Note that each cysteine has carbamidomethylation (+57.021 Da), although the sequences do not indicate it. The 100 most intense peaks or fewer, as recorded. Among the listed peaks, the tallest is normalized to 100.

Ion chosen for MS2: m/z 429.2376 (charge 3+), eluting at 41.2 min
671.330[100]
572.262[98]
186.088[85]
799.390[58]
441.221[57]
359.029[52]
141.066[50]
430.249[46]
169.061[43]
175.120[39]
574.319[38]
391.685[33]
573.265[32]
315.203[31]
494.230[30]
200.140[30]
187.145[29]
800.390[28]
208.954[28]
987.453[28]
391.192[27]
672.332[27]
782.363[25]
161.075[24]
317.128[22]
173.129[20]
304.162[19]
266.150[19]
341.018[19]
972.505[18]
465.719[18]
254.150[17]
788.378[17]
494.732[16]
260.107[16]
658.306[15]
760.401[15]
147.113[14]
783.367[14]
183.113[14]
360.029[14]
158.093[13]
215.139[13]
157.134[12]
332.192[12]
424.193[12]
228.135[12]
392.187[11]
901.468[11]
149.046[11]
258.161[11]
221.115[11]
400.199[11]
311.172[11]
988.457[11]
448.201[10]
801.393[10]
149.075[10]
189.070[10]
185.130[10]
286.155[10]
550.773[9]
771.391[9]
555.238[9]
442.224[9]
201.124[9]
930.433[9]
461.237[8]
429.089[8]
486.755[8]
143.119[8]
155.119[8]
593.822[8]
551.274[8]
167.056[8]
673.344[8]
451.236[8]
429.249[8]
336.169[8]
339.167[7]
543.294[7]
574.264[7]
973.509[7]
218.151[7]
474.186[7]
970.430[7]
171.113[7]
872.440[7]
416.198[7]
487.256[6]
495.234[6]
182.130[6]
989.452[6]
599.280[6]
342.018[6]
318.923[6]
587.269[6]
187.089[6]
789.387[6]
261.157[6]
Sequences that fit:
  VTLALDKDDPAK	90%
Elemental formula: C56H96N14O20; Calculated mass: 1284.6925 Da; Mass error: -1.2 ppm; Bonds covered: 8 of 11; Protein: Uncharacterized protein (CHLRE_05g243800v5, A8I5A0); Protein positions: 91-102; Organism: Chlamydomonas reinhardtii; Precursor neutral mass: 1284.691 Da
Peaks accounted for:
mz,ion
315.203,y3
200.140,y2-H2O
173.129,a2
972.505,y9
788.378,y7
147.113,y1
183.113,b2-H2O
901.468,y8
201.124,b2
486.755,y9(2+)
593.822,y11(2+)
451.236,y8(2+)
543.294,y10(2+)
973.509,y9 isotope
218.151,y2
487.256,y9(2+) isotope
789.387,y7 isotope

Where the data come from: Sample: Chlamydomonas reinhardtii. The study examines how the LHC-like protein LHL4, induced by UV-B and blue light photoreceptor signalling in Chlamydomonas reinhardtii, protects photosystem II under light stress. Crosslinking mass spectrometry was applied to LHL4-containing blue native gel bands from thylakoids to map its interaction with monomeric photosystem II core complexes. Proteolysis was carried out with trypsin. The data come from Orbitrap Exploris 480.